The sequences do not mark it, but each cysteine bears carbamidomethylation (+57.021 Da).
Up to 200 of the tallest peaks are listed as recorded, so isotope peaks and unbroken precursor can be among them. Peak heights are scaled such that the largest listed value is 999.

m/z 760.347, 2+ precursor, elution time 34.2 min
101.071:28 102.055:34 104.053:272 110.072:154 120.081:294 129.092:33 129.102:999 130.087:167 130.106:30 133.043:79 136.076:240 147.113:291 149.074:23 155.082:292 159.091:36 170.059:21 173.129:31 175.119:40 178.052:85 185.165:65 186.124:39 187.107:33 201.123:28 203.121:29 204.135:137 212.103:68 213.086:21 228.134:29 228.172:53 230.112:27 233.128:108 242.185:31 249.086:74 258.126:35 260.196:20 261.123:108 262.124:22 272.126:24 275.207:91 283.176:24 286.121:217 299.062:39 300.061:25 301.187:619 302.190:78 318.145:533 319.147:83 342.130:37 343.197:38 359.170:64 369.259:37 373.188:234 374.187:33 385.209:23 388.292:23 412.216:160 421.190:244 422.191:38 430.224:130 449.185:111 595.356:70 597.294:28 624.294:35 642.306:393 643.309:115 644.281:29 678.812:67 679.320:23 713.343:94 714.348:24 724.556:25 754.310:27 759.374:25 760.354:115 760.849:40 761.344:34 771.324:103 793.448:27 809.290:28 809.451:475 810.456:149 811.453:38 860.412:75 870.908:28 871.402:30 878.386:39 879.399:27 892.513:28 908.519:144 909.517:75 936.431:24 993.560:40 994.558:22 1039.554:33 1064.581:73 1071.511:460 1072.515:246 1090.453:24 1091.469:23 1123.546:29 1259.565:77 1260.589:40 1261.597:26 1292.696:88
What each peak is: [(147.113, "y1+ +K"), (204.135, "y2+ +G"), (301.187, "y3+ +P"), (430.224, "y4+ +E"), (642.306, "y6+ +PD"), (713.343, "y7+ +A"), (860.412, "y8+ +F"), (1071.511, "y10+ +PN"), (1259.565, "y12+ +GM"), (678.812, "y13++ +P"), (261.123, "b2+ +YP"), (318.145, "b3+ +G"), (449.185, "b4+ +M"), (878.386, "b8+"), (1090.453, "b10+ +PD"), (129.102, "y1-H2O+"), (130.087, "y1-NH3+"), (186.124, "y2-H2O+"), (187.107, "y2-NH3+"), (283.176, "y3-H2O+"), (412.216, "y4-H2O+"), (624.294, "y6-H2O+"), (233.128, "a2+"), (421.190, "a4+"), (155.082, "internal-PG"), (212.103, "internal-PN"), (213.086, "internal-PD"), (286.121, "internal-PGM"), (342.130, "internal-PDE"), (359.170, "internal-PNF"), (644.281, "internal-PGMPNF"), (102.055, "E immonium"), (104.053, "M immonium"), (120.081, "F immonium"), (136.076, "Y immonium"), (130.106, "y1-H2O+ 13C"), (262.124, "b2+ 13C"), (302.190, "y3+ 13C"), (319.147, "b3+ 13C"), (422.191, "a4+ 13C"), (643.309, "y6+ 13C"), (714.348, "y7+ 13C"), (1072.515, "y10+ 13C")]
Peptide call: YPGMPNFAPDEPGK 0.99
Formula: C69H98N16O21S | Bond coverage: 11 of 13 | Protein match: Serum paraoxonase/lactonase 3 (PON3, Q15166) | Residues: 71-84 | Organism: Homo sapiens | Precursor neutral mass: 1518.679 Da

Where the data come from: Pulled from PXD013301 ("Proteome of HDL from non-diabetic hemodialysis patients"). The sample was prepared from Homo sapiens. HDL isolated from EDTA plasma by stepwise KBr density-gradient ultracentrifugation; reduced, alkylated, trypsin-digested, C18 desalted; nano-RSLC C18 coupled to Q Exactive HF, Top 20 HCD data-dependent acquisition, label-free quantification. Experimental condition: material: HDL from plasma; clinical group: healthy control (potential kidney donor). For digestion, trypsin was used.